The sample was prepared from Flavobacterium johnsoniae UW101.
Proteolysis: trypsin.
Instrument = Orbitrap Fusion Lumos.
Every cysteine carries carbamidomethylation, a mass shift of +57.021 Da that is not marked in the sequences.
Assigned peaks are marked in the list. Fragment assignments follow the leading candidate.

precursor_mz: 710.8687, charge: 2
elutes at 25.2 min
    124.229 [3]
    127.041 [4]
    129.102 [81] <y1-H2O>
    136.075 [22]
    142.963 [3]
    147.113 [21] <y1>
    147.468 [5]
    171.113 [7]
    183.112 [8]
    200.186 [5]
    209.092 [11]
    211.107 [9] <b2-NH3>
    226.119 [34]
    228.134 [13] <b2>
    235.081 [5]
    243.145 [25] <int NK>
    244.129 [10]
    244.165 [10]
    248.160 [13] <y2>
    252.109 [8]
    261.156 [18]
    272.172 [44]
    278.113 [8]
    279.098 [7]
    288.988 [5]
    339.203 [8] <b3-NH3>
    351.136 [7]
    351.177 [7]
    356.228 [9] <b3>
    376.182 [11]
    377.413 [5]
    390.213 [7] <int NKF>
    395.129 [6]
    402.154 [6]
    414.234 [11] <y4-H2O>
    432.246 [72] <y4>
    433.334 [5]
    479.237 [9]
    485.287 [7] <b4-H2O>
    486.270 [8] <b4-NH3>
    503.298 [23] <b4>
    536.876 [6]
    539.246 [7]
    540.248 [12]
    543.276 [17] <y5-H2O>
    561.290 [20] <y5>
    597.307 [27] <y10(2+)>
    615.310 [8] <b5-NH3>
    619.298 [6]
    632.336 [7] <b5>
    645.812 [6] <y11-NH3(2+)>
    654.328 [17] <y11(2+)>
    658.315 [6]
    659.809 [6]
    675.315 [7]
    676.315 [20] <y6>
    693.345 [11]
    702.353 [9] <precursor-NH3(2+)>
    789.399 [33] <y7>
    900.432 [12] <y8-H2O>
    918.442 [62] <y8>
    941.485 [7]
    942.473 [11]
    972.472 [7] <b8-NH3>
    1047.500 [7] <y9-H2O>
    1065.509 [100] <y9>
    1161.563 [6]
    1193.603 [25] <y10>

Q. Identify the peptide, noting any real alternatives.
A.
#1 INKFELDEPSTK	very strong, 99%